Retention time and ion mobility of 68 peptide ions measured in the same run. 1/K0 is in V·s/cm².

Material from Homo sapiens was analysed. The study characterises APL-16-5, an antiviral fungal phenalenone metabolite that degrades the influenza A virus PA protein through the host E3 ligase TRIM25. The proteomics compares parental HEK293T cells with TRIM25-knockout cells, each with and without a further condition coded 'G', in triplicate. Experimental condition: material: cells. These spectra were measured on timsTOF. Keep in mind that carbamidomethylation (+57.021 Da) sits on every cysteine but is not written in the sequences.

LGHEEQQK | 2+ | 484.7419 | 3.5 min | 0.823
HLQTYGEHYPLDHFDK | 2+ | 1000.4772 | 29.8 min | 1.189
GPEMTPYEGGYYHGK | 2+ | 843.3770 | 27.1 min | 1.069
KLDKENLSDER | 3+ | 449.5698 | 7.9 min | 0.783
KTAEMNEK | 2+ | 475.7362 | 4.0 min | 0.828
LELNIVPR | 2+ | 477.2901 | 51.3 min | 0.830
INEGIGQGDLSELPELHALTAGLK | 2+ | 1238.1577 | 78.5 min | 1.341
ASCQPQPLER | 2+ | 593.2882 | 13.1 min | 0.905
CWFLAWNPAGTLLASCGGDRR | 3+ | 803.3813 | 84.2 min | 1.057
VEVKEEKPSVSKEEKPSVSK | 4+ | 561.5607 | 8.5 min | 0.888
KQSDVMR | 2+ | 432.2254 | 7.1 min | 0.775
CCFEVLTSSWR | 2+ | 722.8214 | 61.2 min | 0.986
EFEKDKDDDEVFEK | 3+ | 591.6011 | 18.8 min | 0.879
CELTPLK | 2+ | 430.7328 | 24.6 min | 0.813
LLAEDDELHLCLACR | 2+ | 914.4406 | 55.1 min | 1.148
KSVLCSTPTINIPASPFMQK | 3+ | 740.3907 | 65.9 min | 0.916
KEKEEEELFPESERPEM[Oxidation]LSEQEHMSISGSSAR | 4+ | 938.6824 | 38.4 min | 1.109
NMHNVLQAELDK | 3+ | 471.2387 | 34.3 min | 0.770
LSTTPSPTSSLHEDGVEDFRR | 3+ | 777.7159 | 34.2 min | 0.937
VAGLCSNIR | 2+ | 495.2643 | 23.0 min | 0.856
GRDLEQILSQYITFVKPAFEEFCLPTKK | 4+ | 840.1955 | 89.6 min | 1.050
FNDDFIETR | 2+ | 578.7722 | 42.1 min | 0.917
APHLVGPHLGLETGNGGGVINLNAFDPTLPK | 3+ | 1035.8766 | 78.1 min | 1.082
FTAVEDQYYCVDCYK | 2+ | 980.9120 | 48.0 min | 1.154
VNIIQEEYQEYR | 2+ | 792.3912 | 49.8 min | 1.030
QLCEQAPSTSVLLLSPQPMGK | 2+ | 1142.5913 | 66.7 min | 1.293
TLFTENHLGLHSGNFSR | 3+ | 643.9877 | 40.0 min | 0.887
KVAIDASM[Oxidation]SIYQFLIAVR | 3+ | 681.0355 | 83.1 min | 0.922
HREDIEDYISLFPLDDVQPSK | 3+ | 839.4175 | 78.5 min | 0.944
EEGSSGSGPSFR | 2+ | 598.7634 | 12.8 min | 0.886
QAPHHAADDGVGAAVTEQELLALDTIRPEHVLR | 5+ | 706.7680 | 65.8 min | 0.963
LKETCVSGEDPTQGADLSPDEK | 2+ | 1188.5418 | 26.8 min | 1.252
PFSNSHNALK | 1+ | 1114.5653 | 9.0 min | 1.164
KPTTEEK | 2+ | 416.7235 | 1.8 min | 0.775
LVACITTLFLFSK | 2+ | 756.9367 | 87.0 min | 1.034
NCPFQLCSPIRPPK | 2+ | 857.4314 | 48.8 min | 1.130
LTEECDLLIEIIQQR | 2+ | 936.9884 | 84.0 min | 1.132
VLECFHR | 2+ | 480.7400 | 17.3 min | 0.824
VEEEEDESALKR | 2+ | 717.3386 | 8.5 min | 0.992
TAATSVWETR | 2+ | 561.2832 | 27.8 min | 0.888
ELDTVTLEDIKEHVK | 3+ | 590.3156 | 48.4 min | 0.873
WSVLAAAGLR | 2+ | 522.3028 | 63.7 min | 0.835
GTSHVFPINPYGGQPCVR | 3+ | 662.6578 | 45.5 min | 0.886
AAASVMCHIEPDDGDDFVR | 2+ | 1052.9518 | 45.7 min | 1.244
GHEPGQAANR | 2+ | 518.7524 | 4.9 min | 0.820
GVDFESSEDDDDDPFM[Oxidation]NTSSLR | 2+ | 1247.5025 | 55.7 min | 1.314
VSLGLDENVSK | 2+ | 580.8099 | 38.2 min | 0.932
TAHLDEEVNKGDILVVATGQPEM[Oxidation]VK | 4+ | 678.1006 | 47.1 min | 0.980
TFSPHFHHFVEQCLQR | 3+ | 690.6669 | 33.6 min | 0.905
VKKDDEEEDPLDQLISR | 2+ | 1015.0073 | 50.1 min | 1.157
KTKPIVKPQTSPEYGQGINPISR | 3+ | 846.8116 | 26.1 min | 0.994
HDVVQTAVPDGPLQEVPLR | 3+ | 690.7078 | 56.8 min | 0.890
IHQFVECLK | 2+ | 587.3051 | 27.3 min | 0.928
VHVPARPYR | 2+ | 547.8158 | 10.0 min | 0.880
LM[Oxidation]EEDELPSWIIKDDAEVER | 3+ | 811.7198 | 65.8 min | 0.957
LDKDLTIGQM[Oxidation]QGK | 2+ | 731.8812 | 19.5 min | 1.017
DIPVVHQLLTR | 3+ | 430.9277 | 59.5 min | 0.794
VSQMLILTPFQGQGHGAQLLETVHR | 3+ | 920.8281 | 69.6 min | 1.163
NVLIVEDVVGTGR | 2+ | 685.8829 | 59.4 min | 0.962
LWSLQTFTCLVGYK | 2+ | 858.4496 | 85.8 min | 1.095
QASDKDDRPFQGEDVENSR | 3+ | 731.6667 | 14.4 min | 0.902
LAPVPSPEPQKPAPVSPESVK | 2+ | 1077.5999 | 36.0 min | 1.271
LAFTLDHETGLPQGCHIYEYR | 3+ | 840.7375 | 54.5 min | 1.007
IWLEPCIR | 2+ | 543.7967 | 56.5 min | 0.872
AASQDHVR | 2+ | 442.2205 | 3.1 min | 0.782
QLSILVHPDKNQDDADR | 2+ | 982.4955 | 28.6 min | 1.154
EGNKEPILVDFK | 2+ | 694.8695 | 42.6 min | 1.003
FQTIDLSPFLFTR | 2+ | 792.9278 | 85.7 min | 1.068